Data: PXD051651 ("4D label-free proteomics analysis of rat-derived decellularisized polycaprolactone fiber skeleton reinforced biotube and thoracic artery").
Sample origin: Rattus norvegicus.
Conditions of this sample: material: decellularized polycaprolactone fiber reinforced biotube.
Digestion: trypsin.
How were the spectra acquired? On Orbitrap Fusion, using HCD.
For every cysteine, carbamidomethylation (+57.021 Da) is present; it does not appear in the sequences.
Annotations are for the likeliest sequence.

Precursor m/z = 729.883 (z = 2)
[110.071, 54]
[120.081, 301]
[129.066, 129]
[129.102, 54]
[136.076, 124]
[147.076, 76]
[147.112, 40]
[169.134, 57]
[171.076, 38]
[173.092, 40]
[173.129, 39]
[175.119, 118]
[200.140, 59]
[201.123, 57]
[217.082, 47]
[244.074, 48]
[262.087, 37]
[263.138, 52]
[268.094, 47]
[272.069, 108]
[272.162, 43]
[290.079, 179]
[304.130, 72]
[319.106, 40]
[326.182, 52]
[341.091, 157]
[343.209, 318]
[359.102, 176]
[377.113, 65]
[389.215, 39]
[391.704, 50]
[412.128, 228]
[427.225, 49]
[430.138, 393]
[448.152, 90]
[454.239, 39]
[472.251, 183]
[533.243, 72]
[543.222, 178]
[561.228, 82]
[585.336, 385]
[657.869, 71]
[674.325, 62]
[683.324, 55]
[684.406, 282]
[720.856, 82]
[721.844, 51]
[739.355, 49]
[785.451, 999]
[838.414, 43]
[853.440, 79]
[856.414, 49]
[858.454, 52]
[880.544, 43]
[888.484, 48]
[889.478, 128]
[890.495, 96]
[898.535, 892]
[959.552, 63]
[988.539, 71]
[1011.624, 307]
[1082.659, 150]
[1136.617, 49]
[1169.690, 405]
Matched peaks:
175.119  y(1)
343.209  y(3)
472.251  y(4)
585.336  y(5)
684.406  y(6)
785.451  y(7)
898.535  y(8)
1011.624  y(9)
1082.659  y(10)
1169.690  y(11)
290.079  b(2)
377.113  b(3)
448.152  b(4)
561.228  b(5)
674.325  b(6)
326.182  y(3)-NH3
454.239  y(4)-H2O
272.069  b(2)-H2O
359.102  b(3)-H2O
430.138  b(4)-H2O
543.222  b(5)-H2O
856.414  b(8)-H2O
262.087  a(2)
173.129  int(TV-CO)
201.123  int(TV)
272.162  int(SAL)
319.106  int(CSA)
Shortlist:
- ECSALLTVLEPAR (prob. 99%)
Mods: only the fixed ones
Chemical formula: C62H107N17O21S
Theoretical neutral mass: 1457.7548 Da
Matched intensity: 67%
Bonds covered: 10 of 12
Neutral mass: 1457.751 Da
Stretches of unproven order: E1-C2, P11-A12